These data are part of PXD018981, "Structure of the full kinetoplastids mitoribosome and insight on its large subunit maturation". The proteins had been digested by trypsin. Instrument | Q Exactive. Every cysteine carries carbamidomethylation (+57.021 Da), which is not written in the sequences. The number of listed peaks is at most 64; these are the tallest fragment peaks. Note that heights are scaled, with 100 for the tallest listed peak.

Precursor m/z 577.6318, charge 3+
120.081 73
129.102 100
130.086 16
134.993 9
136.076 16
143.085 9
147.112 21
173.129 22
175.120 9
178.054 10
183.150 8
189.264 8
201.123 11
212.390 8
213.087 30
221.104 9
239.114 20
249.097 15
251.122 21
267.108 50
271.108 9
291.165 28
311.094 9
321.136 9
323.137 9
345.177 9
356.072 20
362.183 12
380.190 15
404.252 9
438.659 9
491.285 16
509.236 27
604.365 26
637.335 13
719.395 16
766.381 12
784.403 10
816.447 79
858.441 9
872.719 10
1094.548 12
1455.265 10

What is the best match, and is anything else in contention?
HELEKFMPDISLGSK
Confidence in the match: 99%

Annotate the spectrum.
* 120.081 = immonium F
* 129.102 = y1-18
* 130.086 = y1-17
* 147.112 = y1
* 173.129 = internal-IS-28
* 201.123 = internal-IS
* 213.087 = internal-PD
* 239.114 = a2
* 249.097 = b2-18
* 267.108 = b2
* 291.165 = y3
* 345.177 = internal-SLGS
* 362.183 = b3-18
* 380.190 = b3
* 404.252 = y4
* 491.285 = y5
* 509.236 = b4
* 604.365 = y6
* 637.335 = b5
* 719.395 = y7
* 766.381 = b6-18
* 784.403 = b6
* 816.447 = y8
* 1094.548 = y10